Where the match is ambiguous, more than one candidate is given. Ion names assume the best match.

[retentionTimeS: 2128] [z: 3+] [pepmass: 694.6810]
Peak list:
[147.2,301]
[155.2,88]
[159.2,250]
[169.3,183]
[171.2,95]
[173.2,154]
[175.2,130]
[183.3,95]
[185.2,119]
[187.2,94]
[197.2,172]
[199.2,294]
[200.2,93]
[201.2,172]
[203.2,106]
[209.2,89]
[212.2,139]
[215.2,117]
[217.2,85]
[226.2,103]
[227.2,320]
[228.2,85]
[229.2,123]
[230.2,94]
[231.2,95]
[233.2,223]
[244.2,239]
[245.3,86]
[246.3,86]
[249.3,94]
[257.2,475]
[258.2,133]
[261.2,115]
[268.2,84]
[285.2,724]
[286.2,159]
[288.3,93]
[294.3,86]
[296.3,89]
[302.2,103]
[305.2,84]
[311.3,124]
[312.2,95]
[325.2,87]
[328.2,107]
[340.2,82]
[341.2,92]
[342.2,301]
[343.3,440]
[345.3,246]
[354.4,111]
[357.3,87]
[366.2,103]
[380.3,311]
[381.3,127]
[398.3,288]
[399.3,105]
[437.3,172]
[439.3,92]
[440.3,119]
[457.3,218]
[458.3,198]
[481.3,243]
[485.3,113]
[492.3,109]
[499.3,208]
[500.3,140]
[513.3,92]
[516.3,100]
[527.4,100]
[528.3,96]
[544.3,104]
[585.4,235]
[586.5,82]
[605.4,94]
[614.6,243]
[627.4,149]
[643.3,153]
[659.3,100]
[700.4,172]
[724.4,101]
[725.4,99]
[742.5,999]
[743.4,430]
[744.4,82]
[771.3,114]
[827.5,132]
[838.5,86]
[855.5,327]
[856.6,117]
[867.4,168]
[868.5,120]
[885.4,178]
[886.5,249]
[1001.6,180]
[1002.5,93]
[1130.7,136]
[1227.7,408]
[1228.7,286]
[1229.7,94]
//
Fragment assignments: y(1) (147.2), y(2) (246.3), y(3) (343.3), y(4) (457.3), y(5) (585.4), y(6) (700.4), y(7) (886.5), y(8) (1001.6), y(9) (1130.7), y(10) (1227.7), y(10)++ (614.6), b(2) (285.2), b(3) (398.3), b(4) (499.3), b(5) (627.4), b(6) (742.5), b(7) (855.5), b(3)-H2O (380.3), b(4)-H2O (481.3), b(6)-H2O (724.4), b(7)-NH3 (838.5), a(2) (257.2), a(7) (827.5), y(2)-NH3 or y(4)++ (229.2), immonium W (159.2), b(3) isotope (399.3), y(5) isotope (586.5), b(6) isotope (743.4), b(7) isotope (856.6), y(8) isotope (1002.5), y(10) isotope (1228.7)
Interpretation: HFLTQDLPEDWDKNPVK (near certain, 99%)
Explained intensity: 48%
Bonds covered: 15 of 16
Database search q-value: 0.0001
From protein: Protein disulfide-isomerase (LOC551435, A0A7M7SQD3)
Organism: Apis mellifera
Order taken from the database: H1-F2

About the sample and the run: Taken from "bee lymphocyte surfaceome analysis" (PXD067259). Derived from Apis mellifera. Recorded for this sample: material: hemocytes; extract: cell-surface tryptic shaving peptides. Enzyme used for proteolysis: trypsin. The peptide ions were fragmented by HCD; the mass spectrometer was Orbitrap Exploris 240. MS2 resolution: low (0.5 m/z tolerance).